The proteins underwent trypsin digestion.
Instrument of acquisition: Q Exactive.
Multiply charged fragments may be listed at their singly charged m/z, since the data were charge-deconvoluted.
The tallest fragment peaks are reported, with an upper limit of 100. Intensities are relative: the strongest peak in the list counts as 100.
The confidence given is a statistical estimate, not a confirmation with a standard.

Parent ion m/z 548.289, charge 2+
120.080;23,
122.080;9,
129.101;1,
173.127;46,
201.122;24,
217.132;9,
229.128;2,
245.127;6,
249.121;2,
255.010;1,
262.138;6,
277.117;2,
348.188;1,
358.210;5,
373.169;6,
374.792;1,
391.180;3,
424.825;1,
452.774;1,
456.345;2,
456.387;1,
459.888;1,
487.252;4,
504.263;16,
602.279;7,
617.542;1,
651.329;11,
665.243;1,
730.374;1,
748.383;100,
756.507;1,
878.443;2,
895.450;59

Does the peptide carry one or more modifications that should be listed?
No modifications to list.

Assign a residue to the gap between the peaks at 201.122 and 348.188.
Gap: 147.066 | Match: phenylalanine (F) | Residue mass: 147.068

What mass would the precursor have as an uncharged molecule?
It comes to 1094.563 Da, via (m/z − 1.00728) × 2.

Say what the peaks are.
y(2) (262.138), y(3) (391.180), y(4) (504.263), y(5) (651.329), y(6) (748.383), y(7) (895.450), b(2) (201.122), b(3) (348.188), y(1)-H2O (129.101), y(3)-H2O (373.169), y(6)-H2O (730.374), a(2) (173.127), int(FP-CO) (217.132), int(FP) (245.127), int(IFP) (358.210), int(PFLE) (487.252), int(PFLED) (602.279), imm F (120.080)

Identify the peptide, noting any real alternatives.
SIFPFLEDK
Conf.: confident, 99%